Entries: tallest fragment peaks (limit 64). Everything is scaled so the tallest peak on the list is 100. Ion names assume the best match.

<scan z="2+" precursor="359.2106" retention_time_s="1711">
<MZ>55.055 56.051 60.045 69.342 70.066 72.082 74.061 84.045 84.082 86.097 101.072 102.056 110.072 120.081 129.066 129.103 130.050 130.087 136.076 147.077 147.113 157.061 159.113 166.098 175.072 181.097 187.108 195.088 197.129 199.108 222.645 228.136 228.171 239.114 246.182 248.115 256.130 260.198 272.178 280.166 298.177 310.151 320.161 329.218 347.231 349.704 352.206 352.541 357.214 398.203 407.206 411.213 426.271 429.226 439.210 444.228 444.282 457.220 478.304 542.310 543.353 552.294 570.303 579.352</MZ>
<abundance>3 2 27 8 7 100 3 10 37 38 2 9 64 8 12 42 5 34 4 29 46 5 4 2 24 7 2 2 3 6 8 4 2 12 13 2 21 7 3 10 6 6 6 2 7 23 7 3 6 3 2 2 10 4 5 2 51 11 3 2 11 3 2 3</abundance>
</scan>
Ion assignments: 60.045: a1; 70.066: Imm-P; 72.082: Imm-V; 84.082: Imm-K-NH3; 86.097: Imm-L/I; 129.103: y1-H2O; 130.087: y1-NH3; 147.077: a2; 147.113: y1; 157.061: b2-H2O; 175.072: b2; 197.129: int(PV); 260.198: y2; 272.178: y5++; 543.353: y5
Interpretation: SSSPVLK
Match confidence: moderate
Measured neutral mass: 716.407 Da

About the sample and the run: The sample was sourced from Mus musculus. The protease here was trypsin. Instrument used: Q Exactive. Fragmentation used: HCD.